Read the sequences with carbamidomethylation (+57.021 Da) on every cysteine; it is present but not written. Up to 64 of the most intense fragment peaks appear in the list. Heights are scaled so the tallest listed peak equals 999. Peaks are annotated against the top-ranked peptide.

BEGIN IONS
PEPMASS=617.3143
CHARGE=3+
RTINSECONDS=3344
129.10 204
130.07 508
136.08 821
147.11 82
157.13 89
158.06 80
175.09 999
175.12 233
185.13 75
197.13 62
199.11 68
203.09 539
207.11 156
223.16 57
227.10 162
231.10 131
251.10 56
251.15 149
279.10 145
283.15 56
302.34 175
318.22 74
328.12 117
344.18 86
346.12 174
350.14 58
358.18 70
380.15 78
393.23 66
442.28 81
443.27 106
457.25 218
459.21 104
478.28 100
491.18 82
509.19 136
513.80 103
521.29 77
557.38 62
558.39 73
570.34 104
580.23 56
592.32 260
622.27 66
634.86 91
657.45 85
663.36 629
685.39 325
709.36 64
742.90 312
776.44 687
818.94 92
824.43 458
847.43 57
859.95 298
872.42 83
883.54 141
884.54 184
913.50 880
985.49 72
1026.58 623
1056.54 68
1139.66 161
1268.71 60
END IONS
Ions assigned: immonium Y at 136.08 | LA-CO internal at 157.13 | a2 at 175.09 | y1 at 175.12 | LA internal at 185.13 | b2 at 203.09 | LH-CO internal at 223.16 | TE internal at 231.10 | YD-CO internal at 251.10 | LH internal at 251.15 | YD internal at 279.10 | DTE-H2O internal at 328.12 | TEI internal at 344.18 | DTE internal at 346.12 | YDT internal at 380.15 | y3 at 393.23 | y8 2+ at 457.25 | DTEI internal at 459.21 | YDTE internal at 509.19 | y9 2+ at 513.80 | y4 at 521.29 | y10 2+ at 570.34 | y5 at 592.32 | y11 2+ at 634.86 | y6 at 663.36 | y12 2+ at 685.39 | y13 2+ at 742.90 | y7 at 776.44 | y14 2+ at 824.43 | y15 2+ at 859.95 | y8 at 913.50 | y9 at 1026.58 | y10 at 1139.66 | y11 at 1268.71
Candidate: MAYDTEILHLAAQFAR
Posterior probability: 99%
Runners-up: none
Mods: none
Mass error: +1.0 ppm
Intensity explained: 74%
Bonds covered: 14 of 15
Measured neutral mass: 1848.921 Da

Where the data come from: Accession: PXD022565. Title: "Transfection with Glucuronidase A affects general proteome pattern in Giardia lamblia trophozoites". Sample: Giardia duodenalis assemblage B. Digested with trypsin. Instrument and fragmentation method: Q Exactive HF, HCD.